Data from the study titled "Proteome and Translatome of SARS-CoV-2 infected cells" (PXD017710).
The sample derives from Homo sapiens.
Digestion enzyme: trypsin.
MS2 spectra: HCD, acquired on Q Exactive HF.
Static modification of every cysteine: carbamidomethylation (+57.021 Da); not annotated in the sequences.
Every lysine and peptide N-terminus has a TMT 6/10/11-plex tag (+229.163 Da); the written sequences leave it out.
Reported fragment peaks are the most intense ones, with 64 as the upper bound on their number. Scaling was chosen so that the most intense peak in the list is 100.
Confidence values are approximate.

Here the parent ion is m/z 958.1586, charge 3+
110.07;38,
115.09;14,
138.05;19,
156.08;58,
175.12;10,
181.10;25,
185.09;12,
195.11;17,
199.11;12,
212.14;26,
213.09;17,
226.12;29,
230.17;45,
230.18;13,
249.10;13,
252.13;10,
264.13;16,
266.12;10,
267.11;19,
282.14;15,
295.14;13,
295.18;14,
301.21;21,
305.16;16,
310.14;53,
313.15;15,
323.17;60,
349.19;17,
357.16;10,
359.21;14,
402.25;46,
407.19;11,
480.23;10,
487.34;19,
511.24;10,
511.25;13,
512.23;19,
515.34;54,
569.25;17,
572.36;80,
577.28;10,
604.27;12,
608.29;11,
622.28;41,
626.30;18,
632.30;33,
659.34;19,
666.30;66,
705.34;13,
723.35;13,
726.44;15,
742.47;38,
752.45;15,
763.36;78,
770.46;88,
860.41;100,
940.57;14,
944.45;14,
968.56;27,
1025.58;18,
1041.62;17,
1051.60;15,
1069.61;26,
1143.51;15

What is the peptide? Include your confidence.
ATLGPTPTTPPQPPDPSQPPPGPMQH (prob. 99%)

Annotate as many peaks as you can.
immonium H (110.07); y1 (156.08); internal PT-H2O (181.10); internal PS (185.09); internal PP (195.11); internal PT (199.11); internal PD (213.09); internal PQ (226.12); cleaved tag (230.17); internal PPG (252.13); y2-H2O (266.12); y2-NH3 (267.11); internal PSQ-H2O (295.14); b1 (301.21); internal PPD (310.14); internal PSQ (313.15); internal PPQ (323.17); internal PPPG (349.19); internal PMQ (357.16); b2 (402.25); internal PPDP (407.19); internal PPGPM (480.23); a3 (487.34); internal PGPMQ (511.24); y4 (512.23); b3 (515.34); y5 (569.25); b4 (572.36); internal PPPGPM (577.28); internal PPGPMQ (608.29); internal PPDPSQ (622.28); internal PPQPPD (632.30); y6 (666.30); a6 (742.47); b6-H2O (752.45); y7 (763.36); b6 (770.46); y8 (860.41); a8 (940.57); y18-NH3(2+) (944.45); b8 (968.56); a9 (1041.62); b9-H2O (1051.60); b9 (1069.61)

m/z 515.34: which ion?
What appears at m/z 515.34 is b3, namely the first 3 residues (ATL), charge 1+.

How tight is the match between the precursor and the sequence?
Calc. m/z 958.1549, error +3.9 ppm.

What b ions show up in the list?
b1, b2, b3, b4, b6, b8 and b9.

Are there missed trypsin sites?
None were missed.